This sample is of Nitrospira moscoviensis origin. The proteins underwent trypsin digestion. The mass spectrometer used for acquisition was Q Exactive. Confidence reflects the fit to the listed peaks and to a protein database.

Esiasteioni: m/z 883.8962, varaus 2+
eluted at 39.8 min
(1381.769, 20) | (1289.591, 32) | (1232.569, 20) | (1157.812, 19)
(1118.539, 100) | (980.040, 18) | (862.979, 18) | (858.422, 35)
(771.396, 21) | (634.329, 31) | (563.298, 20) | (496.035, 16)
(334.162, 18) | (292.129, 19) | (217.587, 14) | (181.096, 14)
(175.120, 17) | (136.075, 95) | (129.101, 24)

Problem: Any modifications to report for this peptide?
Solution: No, none to report.

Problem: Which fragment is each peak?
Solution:
1118.539: y10
136.075: Imm-Y
858.422: y8
1289.591: y12
634.329: y6
771.396: y7
1232.569: y11
563.298: y5
292.129: internal YQ
175.120: y1

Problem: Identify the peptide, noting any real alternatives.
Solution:
#1 DAYQGNPYSHASVMAR - near certain

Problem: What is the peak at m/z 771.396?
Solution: It is y7 at m/z 771.396: the last 7 residues (HASVMAR), charge 1+.